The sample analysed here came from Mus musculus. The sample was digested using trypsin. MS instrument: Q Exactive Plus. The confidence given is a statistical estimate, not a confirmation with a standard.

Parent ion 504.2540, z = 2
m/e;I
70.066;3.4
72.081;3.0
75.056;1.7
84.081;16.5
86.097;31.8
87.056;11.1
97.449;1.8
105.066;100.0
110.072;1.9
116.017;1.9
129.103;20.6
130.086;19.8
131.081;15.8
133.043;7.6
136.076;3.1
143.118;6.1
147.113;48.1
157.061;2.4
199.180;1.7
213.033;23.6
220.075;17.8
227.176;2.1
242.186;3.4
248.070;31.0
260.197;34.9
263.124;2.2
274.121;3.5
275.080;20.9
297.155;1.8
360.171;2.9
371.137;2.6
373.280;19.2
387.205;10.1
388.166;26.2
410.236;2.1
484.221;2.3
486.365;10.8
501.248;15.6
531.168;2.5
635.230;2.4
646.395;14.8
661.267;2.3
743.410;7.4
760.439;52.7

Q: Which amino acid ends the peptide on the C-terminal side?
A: K, lysine.

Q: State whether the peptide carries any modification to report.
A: The answer is yes: carbamidomethylation on C2 and carbamidomethylation on C4.

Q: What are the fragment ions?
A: 84.08: imm(K-NH3) | 86.10: imm(L/I) | 87.06: imm(N) | 129.10: y1-H2O | 130.09: y1-NH3 | 133.04: imm(C(cam)) | 147.11: y1 | 199.18: int. LL-CO | 220.08: a2 | 227.18: int. LL | 242.19: y2-H2O | 248.07: b2 | 260.20: y2 | 274.12: int. C(+57.02)L | 275.08: int. C(+57.02)N | 373.28: y3 | 387.21: int. C(+57.02)LL | 388.17: int. NC(+57.02)L | 486.37: y4 | 501.25: int. NC(+57.02)LL | 635.23: b5 | 646.40: y5 | 743.41: y6-NH3 | 760.44: y6

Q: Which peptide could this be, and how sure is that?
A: SC(+57.02)NC(+57.02)LLLK - confident, 99%